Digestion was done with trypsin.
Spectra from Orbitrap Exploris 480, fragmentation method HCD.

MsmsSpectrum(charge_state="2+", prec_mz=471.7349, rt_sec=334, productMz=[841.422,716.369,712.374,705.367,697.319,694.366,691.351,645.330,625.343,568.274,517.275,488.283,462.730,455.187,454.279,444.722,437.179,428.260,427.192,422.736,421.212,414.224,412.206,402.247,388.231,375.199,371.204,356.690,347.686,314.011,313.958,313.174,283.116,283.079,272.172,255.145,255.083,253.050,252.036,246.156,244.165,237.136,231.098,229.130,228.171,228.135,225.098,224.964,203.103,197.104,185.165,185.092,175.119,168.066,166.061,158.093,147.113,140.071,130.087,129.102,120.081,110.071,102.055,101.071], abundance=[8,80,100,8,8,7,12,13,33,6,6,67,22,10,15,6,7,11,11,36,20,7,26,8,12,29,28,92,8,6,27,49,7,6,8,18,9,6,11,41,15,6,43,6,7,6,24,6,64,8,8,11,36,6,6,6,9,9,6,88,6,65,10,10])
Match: TESHLEAR (prob. 0.99)
Mods: none; Monoisotopic mass: 941.4567 Da; Share of listed intensity explained: 60%; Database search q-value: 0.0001; Observed mass: 941.455 Da; Stretches of unproven order: none
Ion assignments:
m/z 712.374: y6
m/z 356.690: y6++
m/z 488.283: y4
m/z 110.071: Imm-H
m/z 203.103: a2
m/z 313.174: y5++
m/z 231.098: b2
m/z 246.156: y2
m/z 175.119: y1
m/z 625.343: y5
m/z 375.199: y3
m/z 412.206: y7-H2O++
m/z 225.098: int. SH
m/z 462.730: p-H2O++
m/z 421.212: y7++
m/z 427.192: a4
m/z 455.187: b4
m/z 102.055: Imm-E
m/z 347.686: y6-H2O++
m/z 697.319: b6
m/z 841.422: y7
m/z 197.104: int. SH-CO
m/z 694.366: y6-H2O
m/z 437.179: b4-H2O
m/z 158.093: y1-NH3
m/z 229.130: y2-NH3
m/z 568.274: b5